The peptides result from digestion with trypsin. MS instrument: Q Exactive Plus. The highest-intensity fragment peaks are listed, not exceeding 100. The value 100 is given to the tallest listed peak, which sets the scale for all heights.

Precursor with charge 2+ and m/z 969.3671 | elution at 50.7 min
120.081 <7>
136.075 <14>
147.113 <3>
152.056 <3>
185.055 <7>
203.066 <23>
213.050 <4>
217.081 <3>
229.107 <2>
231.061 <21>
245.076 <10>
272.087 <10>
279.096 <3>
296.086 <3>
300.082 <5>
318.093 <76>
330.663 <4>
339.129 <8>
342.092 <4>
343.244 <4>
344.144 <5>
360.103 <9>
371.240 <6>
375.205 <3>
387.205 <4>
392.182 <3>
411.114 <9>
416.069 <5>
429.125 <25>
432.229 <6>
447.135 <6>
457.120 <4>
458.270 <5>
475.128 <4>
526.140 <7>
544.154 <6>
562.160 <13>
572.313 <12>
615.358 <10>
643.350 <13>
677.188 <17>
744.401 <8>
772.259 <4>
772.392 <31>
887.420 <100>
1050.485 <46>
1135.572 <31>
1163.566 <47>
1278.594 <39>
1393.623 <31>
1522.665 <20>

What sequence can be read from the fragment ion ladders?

The precursor appears at m/z 969.3671 with charge 2+; its neutral mass is 1936.720 Da.

We read the b series from the N-terminus, starting from a proton (1.007):
b ion 371.240: +370.233 = a gap of unknown composition
b ion 458.270: +87.030 = S
b ion 572.313: +114.043 = N
b ion 643.350: +71.037 = A
b ion 772.392: +129.042 = E
b ion 887.420: +115.028 = D
b ion 1050.485: +163.065 = Y
b ion 1163.566: +113.081 = L/I
b ion 1278.594: +115.028 = D
b ion 1393.623: +115.029 = D
b ion 1522.665: +129.042 = E
Spacing between the final b ion and MH+ minus water: 397.05 = a gap of unknown composition

That gives (370.233 Da)SNAEDYLDDE(397.05 Da); these steps do not settle the rest. L stands for leucine or isoleucine, which have the same mass.

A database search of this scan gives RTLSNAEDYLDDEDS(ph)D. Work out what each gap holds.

RTL accounts for the 370.233 gap (calc. 370.233).
DS(ph)D accounts for the 397.05 gap (calc. 397.052).
Whole peptide: calculated 1936.721 Da, measured 1936.720.

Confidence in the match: confident, 99%
Peak annotations:
y3	416.069
b3	371.240
b4	458.270
b5	572.313
b6	643.350
b7	772.392
b8	887.420
b9	1050.485
b10	1163.566
b11	1278.594
b12	1393.623
b13	1522.665
y2-H3PO4	203.066
y3-H3PO4	318.093
y4-H3PO4	447.135
y5-H3PO4	562.160
y6-H3PO4	677.188
a3	343.244
a6	615.358
a7	744.401
a10	1135.572
internal ED-CO	217.081
internal DD	231.061
internal ED	245.076
internal DY	279.096
internal DDE-H2O	342.092
internal LDD	344.144
internal DDE	360.103
internal DYL	392.182
internal DDED	475.128
immonium Y	136.075